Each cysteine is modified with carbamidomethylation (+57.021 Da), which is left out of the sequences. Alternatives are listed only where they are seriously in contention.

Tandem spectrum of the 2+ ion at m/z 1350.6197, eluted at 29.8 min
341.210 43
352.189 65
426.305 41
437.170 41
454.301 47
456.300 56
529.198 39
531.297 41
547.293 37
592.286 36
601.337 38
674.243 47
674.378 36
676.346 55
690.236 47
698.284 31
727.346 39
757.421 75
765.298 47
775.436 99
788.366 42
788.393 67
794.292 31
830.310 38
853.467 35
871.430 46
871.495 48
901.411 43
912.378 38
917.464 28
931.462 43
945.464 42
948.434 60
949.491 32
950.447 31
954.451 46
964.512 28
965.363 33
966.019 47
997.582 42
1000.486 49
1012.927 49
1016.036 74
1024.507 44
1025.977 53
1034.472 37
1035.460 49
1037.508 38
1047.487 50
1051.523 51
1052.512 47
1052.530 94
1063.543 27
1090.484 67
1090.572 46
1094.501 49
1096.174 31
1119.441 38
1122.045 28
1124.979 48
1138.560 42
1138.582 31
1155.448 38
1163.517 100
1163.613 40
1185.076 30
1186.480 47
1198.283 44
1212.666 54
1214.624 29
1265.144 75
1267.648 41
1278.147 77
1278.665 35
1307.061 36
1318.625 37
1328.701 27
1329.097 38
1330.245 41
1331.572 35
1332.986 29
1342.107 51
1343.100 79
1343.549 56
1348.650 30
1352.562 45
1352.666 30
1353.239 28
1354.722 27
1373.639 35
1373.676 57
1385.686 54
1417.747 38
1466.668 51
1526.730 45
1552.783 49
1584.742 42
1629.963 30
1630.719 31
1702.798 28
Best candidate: INLIYGTISDGCTEQSCPVM(+15.99)SGGPK
Posterior probability: 90%
Calculated mass: 2699.2241 Da
Precursor error: +0.3 ppm
Share of listed intensity explained: 18%
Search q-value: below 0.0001
From protein: MOB kinase activator 3A (Mob3a, Q8BSU7)
Residues: 72-96
Organism: Mus musculus
Identified fragments: y6 = 592.286; y8 +PV = 788.393; y9 +C = 948.434; y10 +S = 1035.460; y11 +Q = 1163.517; b4 = 454.301; b6 +YG = 674.378; b7 +T = 775.436; b10 +ISD = 1090.572; b7-H2O = 757.421; b8-NH3 = 871.495; a4 = 426.305; precursor-CH4SO^2 = 1318.625; precursor-NH3^2 = 1342.107

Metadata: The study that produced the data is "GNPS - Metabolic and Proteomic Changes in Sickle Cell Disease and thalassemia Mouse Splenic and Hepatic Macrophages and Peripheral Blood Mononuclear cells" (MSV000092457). The analysed material came from Mus musculus. Proteins were proteolysed with trypsin. The instrument in this experiment was timsTOF Pro 2.